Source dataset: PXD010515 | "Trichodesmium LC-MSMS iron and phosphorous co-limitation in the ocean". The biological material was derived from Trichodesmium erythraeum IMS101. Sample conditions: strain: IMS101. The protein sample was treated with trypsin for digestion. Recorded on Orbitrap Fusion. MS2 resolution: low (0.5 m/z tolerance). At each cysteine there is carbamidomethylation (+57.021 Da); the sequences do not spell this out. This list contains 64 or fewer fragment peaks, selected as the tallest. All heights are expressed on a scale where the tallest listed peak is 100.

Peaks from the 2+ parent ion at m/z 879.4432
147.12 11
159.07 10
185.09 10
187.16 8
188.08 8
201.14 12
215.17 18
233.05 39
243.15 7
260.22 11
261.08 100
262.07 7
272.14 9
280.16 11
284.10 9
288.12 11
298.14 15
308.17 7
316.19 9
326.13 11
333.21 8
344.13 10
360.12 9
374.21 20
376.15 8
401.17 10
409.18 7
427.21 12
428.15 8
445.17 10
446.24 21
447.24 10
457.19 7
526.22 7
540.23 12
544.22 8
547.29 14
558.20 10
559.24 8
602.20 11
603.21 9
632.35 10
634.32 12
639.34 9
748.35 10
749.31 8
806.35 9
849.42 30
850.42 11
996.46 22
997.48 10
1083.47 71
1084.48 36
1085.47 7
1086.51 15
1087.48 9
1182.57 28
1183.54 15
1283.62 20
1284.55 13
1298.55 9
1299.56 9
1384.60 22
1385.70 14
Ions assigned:
* 147.12 = y1+
* 159.07 = immonium W
* 233.05 = a2+
* 260.22 = y2+
* 261.08 = b2+
* 374.21 = b3+
* 446.24 = y3+
* 457.19 = b4-H2O+
* 547.29 = y4+
* 558.20 = b5-H2O+
* 634.32 = y5+
* 748.35 = y6+
* 849.42 = y7+
* 850.42 = y7+ M+1
* 996.46 = y8+
* 997.48 = y8+ M+1
* 1083.47 = y9+
* 1084.48 = y9+ M+1
* 1182.57 = y10+
* 1183.54 = y10+ M+1
* 1283.62 = y11+
* 1284.55 = y11+ M+1
* 1384.60 = y12+
* 1385.70 = y12+ M+1
Call: MEITTVSFTNSTWLK (99%)
Chemical formula: C79H124N18O25S
Mass error: +0.7 ppm
Share of listed intensity explained: 59%
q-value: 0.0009
Protein match: Lysozyme (Tery_3633, Q10YH6)
Residues: 92-106
Species: Trichodesmium erythraeum
Precursor neutral mass: 1756.872 Da
Cleavage: one end was not made by the enzyme